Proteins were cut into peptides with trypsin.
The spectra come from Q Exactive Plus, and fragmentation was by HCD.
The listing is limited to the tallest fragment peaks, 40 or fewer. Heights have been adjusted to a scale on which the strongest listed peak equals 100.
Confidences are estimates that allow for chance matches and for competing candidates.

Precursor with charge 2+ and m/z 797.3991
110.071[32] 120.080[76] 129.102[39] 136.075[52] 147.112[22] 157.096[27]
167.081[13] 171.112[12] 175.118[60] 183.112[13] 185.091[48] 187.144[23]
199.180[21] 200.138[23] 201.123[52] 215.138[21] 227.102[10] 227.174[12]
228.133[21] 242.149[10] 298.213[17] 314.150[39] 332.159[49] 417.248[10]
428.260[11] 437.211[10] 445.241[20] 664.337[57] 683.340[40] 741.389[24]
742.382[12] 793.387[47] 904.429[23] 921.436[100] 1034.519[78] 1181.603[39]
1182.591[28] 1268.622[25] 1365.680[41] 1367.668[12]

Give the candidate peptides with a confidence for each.
EVPSFLQEGAVFDR [0.99]

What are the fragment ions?
175.118 y1, 437.211 y3, 664.337 y6, 793.387 y7, 921.436 y8, 1034.519 y9, 1181.603 y10, 1268.622 y11, 1365.680 y12, 683.340 y12²⁺, 904.429 y8-NH3, 201.123 a2, 157.096 PS-CO internal, 167.081 PS-H2O internal, 171.112 AV internal, 185.091 PS internal, 228.133 GAV internal, 242.149 LQ internal, 314.150 PSF-H2O internal, 332.159 PSF internal, 445.241 PSFL internal, 120.080 imm(F)